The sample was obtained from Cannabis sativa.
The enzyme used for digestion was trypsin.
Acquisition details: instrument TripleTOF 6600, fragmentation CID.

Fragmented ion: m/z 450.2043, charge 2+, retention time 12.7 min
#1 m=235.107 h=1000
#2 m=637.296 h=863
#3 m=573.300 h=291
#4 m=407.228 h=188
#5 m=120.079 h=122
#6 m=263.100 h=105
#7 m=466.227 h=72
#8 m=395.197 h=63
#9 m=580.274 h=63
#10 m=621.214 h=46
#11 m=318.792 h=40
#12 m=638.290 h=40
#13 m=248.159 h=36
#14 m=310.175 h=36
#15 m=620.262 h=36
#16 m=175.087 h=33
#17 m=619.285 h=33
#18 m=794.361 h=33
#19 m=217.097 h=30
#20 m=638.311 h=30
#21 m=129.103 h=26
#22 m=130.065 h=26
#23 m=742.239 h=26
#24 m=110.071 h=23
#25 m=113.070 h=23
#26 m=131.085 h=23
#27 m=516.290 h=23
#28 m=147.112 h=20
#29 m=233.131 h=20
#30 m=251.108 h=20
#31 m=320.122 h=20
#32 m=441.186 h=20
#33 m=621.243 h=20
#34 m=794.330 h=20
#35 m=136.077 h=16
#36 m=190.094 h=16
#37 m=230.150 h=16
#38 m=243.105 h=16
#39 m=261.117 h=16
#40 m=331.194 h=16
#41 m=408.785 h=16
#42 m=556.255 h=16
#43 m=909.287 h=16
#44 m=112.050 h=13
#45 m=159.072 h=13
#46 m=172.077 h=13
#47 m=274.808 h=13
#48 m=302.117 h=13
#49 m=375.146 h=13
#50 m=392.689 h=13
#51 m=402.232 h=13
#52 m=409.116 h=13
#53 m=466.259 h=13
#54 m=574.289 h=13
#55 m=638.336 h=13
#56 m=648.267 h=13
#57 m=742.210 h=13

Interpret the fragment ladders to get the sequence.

Neutral mass 898.394 Da (precursor m/z 450.2043, 2+).

y ladder as read from the C-terminus, with water plus a proton (19.018) as the base:
y1 147.112: +128.094 = K
y2 248.159: +101.047 = T
y3 395.197: +147.038 = M(+15.99)
y4 466.227: +71.030 = A
y5 580.274: +114.047 = N
y6 637.296: +57.022 = G
MH+ minus the last y ion: 262.11 = tentatively D + F, order unknown

b series, reading in from the N-terminus, initial value a proton (1.007):
b2 263.100: +262.093 = tentatively D + F, or M + M, order unknown
b3 320.122: +57.022 = G

The steps fix <262.093>GNAM[Oxidation]TK, where a mass stands for residues that they leave open.

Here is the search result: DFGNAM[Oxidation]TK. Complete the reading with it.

The gap of 262.093 is DF, calculated 262.095.
The whole peptide comes to 898.385 Da, against 898.394 measured.

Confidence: 0.99
Fragment matches:
235.107 → a2
637.296 → y6
573.300 → y6-CH4SO
120.079 → imm. F
263.100 → b2
466.227 → y4
395.197 → y3
580.274 → y5
248.159 → y2
620.262 → y6-NH3
619.285 → y6-H2O
147.112 → y1
320.122 → b3
441.186 → parent-H2O++
230.150 → y2-H2O
243.105 → int. GNA
331.194 → y3-CH4SO
302.117 → b3-H2O
392.689 → y7++
402.232 → y4-CH4SO